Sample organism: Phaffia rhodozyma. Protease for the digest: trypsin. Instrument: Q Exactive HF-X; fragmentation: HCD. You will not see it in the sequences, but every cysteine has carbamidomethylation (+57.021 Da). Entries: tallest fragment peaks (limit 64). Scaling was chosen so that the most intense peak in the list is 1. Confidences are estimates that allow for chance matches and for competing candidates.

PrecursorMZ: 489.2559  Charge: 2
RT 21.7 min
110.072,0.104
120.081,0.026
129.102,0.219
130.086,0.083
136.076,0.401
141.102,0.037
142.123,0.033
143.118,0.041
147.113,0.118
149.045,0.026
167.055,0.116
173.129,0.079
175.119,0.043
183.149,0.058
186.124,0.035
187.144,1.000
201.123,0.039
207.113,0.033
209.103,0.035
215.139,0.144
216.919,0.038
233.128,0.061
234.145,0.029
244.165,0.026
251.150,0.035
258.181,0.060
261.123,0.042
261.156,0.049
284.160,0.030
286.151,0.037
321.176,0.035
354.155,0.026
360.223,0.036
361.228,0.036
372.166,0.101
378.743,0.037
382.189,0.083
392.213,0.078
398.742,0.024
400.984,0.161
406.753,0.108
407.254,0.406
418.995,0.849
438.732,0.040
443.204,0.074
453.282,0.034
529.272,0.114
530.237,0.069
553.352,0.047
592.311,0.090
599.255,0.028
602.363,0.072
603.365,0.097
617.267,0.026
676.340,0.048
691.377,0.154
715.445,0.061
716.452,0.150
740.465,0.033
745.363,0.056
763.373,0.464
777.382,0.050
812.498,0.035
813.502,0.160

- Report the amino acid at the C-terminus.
  That is lysine (K).

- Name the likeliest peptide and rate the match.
  TISFHASSK, almost certain, 99%

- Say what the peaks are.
  147.113 → y(1)+
234.145 → y(2)+
321.176 → y(3)+
392.213 → y(4)+
529.272 → y(5)+
676.340 → y(6)+
763.373 → y(7)+
382.189 → y(7)++
438.732 → y(8)++
215.139 → b(2)+
129.102 → y(1)-H2O+
130.086 → y(1)-NH3+
745.363 → y(7)-H2O+
284.160 → b(3)-H2O+
187.144 → a(2)+
354.155 → int. SFH-H2O
372.166 → int. SFH
443.204 → int. SFHA
110.072 → immonium H
120.081 → immonium F